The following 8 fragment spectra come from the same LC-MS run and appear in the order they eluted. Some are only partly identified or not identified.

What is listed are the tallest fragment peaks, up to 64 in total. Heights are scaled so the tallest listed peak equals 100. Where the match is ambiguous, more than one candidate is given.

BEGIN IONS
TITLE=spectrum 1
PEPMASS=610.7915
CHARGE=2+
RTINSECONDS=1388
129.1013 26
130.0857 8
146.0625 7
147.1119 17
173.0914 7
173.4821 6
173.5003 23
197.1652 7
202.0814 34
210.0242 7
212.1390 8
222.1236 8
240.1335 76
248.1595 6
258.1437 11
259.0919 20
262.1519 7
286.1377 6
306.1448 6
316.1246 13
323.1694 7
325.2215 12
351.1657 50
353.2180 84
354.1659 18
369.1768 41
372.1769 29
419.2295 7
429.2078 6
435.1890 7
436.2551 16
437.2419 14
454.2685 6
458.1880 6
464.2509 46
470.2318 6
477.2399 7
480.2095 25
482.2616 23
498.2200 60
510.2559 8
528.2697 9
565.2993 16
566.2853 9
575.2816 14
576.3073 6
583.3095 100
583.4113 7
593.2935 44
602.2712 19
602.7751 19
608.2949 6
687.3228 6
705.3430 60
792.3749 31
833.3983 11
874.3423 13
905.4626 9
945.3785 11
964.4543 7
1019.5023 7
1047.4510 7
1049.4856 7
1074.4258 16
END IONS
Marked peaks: y1 +K at 147.1119, y2 +T at 248.1595, y6 at 608.2949, y7 +P at 705.3430, y8 +S at 792.3749, y9 +L at 905.4626, y10 +N at 1019.5023, y10 2+ at 510.2559, b2 +NS at 202.0814, b3 +N at 316.1246, b4 +L at 429.2078, y1-H2O at 129.1013, y1-NH3 at 130.0857, y7-H2O at 687.3228, parent-NH3 2+ at 602.2712, parent-NH3 2+ 13C at 602.7751
Proposed sequence: NSNLSPGTSDTK
Posterior probability: 99%
Calculated monoisotopic mass: 1219.5681 Da; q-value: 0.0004; Cleavage: one end was not made by the enzyme

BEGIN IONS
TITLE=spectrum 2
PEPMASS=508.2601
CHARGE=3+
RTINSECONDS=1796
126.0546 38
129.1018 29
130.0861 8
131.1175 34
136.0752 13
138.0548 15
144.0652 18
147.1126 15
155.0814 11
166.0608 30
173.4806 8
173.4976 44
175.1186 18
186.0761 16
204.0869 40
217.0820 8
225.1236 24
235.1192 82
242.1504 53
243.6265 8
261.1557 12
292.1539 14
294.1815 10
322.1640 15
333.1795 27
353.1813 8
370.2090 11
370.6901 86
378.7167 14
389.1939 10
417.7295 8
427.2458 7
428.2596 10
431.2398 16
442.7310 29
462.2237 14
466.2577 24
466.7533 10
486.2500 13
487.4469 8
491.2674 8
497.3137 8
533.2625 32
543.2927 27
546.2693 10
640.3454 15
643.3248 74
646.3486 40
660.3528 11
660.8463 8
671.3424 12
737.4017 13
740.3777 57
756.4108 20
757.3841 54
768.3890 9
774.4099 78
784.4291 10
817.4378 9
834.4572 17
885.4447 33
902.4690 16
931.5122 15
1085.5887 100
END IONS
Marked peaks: none made
Proposed sequence: none found

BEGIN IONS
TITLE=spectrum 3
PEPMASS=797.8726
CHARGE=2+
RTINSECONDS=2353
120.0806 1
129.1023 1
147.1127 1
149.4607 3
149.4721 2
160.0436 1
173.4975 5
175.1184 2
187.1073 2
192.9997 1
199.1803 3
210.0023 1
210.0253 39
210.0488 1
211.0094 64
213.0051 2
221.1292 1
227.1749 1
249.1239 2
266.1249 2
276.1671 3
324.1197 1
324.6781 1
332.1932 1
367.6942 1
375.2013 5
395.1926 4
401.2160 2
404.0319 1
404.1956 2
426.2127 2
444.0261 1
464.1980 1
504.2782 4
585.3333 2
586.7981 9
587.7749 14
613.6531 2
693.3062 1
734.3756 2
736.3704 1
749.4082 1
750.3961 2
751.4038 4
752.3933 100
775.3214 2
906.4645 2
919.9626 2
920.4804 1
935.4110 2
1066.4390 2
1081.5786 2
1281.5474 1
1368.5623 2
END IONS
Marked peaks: y1 +K at 147.1127, y4 +N(+0.98)SD at 464.1980, y6 +TQ at 693.3062, y8 +NQ at 935.4110, y9 +M at 1066.4390, y11 +SQ at 1281.5474, y12 +S at 1368.5623, b2 +IL at 227.1749, y1-H2O at 129.1023, a2 at 199.1803
Proposed sequence: ILSSQMNQTQN(+0.98)SDK
Posterior probability: 85%
Calculated monoisotopic mass: 1593.7305 Da; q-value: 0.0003

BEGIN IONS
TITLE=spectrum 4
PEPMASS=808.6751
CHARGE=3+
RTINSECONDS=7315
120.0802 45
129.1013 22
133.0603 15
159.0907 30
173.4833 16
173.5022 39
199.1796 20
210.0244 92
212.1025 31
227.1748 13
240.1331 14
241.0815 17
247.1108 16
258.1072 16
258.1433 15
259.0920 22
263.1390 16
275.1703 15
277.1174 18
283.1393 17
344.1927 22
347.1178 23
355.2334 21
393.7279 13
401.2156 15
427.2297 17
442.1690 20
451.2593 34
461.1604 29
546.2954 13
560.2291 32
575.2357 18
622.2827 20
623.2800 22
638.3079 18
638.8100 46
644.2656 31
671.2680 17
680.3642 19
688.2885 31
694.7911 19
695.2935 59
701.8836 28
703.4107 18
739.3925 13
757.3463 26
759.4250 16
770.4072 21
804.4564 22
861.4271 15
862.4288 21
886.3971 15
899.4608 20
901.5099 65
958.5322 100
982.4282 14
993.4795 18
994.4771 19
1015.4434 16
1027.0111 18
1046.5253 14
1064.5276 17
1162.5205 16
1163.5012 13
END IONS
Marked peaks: y2 +QK at 275.1703, y3 +S(+79.97) at 442.1690, y5 +TT at 644.2656, y6 +L at 757.3463, y7 +E at 886.3971, y8 +E at 1015.4434, y9 +F at 1162.5205, y16 2+ at 982.4282, b2 +WC(+57.02) at 347.1178, b3 +N at 461.1604, b4 +V at 560.2291, b5 +Q at 688.2885, y1-H2O at 129.1013, y2-NH3 at 258.1433, y3-H3PO4 at 344.1927, y5-H3PO4 at 546.2954, y9-H3PO4 at 1064.5276, b5-NH3 at 671.2680, imm(F) at 120.0802, imm(W) at 159.0907
Proposed sequence: WC(+57.02)NVQSTQEEFEELTTS(+79.97)QK
Posterior probability: 98%
Calculated monoisotopic mass: 2422.9988 Da; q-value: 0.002

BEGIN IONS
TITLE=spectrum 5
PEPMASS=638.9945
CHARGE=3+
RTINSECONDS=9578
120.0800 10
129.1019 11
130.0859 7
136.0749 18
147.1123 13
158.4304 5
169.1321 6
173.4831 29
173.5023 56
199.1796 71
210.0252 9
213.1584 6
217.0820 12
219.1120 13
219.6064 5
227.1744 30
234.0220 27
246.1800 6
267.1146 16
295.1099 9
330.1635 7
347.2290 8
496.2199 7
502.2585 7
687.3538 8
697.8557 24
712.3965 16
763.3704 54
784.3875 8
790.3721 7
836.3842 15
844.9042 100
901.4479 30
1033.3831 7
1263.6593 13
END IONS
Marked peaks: y1 +K at 147.1123, y2 +V at 246.1800, y3 +T at 347.2290, y11 at 1263.6593, y12 2+ +M at 697.8557, y13 2+ +M at 763.3704, y14 2+ +Y at 844.9042, y15 2+ +L at 901.4479, b2 +IL at 227.1744, y1-H2O at 129.1019, y1-NH3 at 130.0859, y14-NH3 2+ at 836.3842, a2 at 199.1796, int. VL at 213.1584, int. YM-CO at 267.1146, int. YM at 295.1099, imm(Y) at 136.0749
Proposed sequence: ILYMMDEINNPVLTVK and a sodium ion in place of a proton (+21.982 Da), position not fixed by the fragments
Posterior probability: 90%

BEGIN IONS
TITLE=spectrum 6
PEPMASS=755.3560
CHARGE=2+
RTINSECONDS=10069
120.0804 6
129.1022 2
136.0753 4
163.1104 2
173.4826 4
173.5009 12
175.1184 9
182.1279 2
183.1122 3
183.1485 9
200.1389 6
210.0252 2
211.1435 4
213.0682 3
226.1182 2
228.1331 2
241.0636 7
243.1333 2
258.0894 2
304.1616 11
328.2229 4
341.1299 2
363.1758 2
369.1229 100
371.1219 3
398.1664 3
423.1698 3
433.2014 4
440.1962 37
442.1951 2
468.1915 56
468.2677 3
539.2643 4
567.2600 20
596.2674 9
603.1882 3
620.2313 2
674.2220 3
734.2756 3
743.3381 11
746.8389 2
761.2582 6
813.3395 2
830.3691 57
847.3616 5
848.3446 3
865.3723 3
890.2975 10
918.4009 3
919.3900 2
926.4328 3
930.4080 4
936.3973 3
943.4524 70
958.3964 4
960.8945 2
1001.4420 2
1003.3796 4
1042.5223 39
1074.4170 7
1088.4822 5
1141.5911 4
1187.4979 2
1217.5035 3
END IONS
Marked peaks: y1 +R at 175.1184, y2 +E at 304.1616, y3 +E at 433.2014, y4 +Y at 596.2674, y5 +F at 743.3381, y6 +S at 830.3691, y7 +I at 943.4524, y8 +V at 1042.5223, y9 +V at 1141.5911, b2 +C(+39.99)P at 241.0636, b3 +Q at 369.1229, b4 +V at 468.1915, b5 +V at 567.2600, y6-NH3 at 813.3395, y7-NH3 at 926.4328, a2 at 213.0682, a3 at 341.1299, a4 at 440.1962, a5 at 539.2643, parent-NH3 2+ at 746.8389, int. QV-CO at 200.1389, int. PQ at 226.1182, int. QV at 228.1331, imm(F) at 120.0804, imm(Y) at 136.0753
Proposed sequence: C(+39.99)PQVVISFYEER
Posterior probability: 75%

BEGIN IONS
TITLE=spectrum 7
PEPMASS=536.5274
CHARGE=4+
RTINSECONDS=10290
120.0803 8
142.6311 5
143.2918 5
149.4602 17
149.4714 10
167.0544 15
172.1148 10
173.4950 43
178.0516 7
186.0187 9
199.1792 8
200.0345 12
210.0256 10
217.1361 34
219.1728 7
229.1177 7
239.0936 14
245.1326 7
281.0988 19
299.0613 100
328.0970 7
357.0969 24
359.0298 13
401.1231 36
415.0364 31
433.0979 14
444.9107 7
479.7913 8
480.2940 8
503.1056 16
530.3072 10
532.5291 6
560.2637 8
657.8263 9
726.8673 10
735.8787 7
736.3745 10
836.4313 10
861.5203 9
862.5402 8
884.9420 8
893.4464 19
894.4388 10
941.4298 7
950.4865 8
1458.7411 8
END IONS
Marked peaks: y4 at 530.3072, y12 2+ at 657.8263, y14 2+ +GV at 735.8787, y17 2+ +DSL at 893.4464, b2 +MI at 245.1326, b5 +LDS at 560.2637, y14-H2O 2+ at 726.8673, y17-NH3 2+ at 884.9420, a2 at 217.1361, imm(F) at 120.0803, y14 2+ 13C at 736.3745
Proposed sequence: MILDSLGVGFLGTGTEVFHK + a sodium ion in place of a proton (+21.982 Da) (site open)
Posterior probability: 40%

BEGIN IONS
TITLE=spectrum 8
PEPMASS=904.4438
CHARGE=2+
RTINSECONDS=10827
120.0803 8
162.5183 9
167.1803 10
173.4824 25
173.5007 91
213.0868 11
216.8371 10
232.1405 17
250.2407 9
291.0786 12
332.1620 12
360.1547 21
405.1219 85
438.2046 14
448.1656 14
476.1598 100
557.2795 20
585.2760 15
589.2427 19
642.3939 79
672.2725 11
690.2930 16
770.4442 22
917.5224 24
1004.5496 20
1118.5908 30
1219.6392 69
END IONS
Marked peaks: y2 +GR at 232.1405, y6 at 642.3939, y7 +Q at 770.4442, y8 +F at 917.5224, y9 +S at 1004.5496, y10 +N at 1118.5908, y11 +T at 1219.6392, b2 +C(+39.99)F at 291.0786, b3 +N at 405.1219, b4 +A at 476.1598, b5 +L at 589.2427, b6 +T at 690.2930, b6-H2O at 672.2725, a4 at 448.1656, imm(F) at 120.0803
Proposed sequence: C(+39.99)FNALTNSFQPSLLGR
Posterior probability: 75%

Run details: The analysed material came from Mus musculus. Cleaved with trypsin. Fragmentation by HCD; spectra measured on Orbitrap Fusion Lumos.